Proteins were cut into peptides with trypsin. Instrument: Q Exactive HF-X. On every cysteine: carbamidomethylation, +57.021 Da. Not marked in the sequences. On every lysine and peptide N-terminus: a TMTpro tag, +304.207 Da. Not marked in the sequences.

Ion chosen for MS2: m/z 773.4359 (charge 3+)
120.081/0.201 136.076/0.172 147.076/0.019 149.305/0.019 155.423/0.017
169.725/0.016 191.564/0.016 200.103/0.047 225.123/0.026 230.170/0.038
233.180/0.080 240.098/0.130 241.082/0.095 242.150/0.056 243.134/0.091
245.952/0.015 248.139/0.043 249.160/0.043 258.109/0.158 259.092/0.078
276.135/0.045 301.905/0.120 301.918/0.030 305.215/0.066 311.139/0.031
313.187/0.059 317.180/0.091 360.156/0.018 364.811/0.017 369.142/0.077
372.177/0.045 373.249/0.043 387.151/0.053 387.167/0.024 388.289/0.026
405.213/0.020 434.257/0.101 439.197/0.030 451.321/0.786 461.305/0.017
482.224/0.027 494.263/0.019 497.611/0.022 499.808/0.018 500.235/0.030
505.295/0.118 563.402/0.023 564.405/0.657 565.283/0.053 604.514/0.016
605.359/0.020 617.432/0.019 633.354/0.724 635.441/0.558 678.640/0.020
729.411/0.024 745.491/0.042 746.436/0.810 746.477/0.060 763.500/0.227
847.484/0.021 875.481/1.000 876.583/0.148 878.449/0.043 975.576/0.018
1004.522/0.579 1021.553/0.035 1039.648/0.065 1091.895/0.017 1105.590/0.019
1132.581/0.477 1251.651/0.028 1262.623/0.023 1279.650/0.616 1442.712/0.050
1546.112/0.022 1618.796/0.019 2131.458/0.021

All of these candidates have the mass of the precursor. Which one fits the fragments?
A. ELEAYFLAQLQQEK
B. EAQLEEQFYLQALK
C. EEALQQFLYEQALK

Candidate B, EAQLEEQFYLQALK. Tally of matched b and y ions: 2 for A, 15 for B and 6 for C.

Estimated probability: 0.99
Labelled peaks: y1 (451.321), y2 (564.405), y3 (635.441), y4 (763.500), y5 (876.583), y6 (1039.648), b1 (434.257), b2 (505.295), b3 (633.354), b4 (746.436), b5 (875.481), b6 (1004.522), b7 (1132.581), b8 (1279.650), b9 (1442.712), y3-H2O (617.432), y4-H2O (745.491), y4-NH3 (746.477), b4-NH3 (729.411), b8-NH3 (1262.623), a3 (605.359), a5 (847.484), a8 (1251.651), AQ internal (200.103), LE-H2O internal (225.123), EQ-H2O internal (240.098), EE-H2O internal (241.082), QL internal (242.150), LE internal (243.134), QF-CO internal (248.139), EQ internal (258.109), EE internal (259.092), QF internal (276.135), FY internal (311.139), AQL internal (313.187), EEQ-H2O internal (369.142), LEE internal (372.177), EEQ internal (387.151), YLQ internal (405.213), QFY internal (439.197), QLEE internal (500.235), imm(F) (120.081), imm(Y) (136.076), cleaved tag (305.215)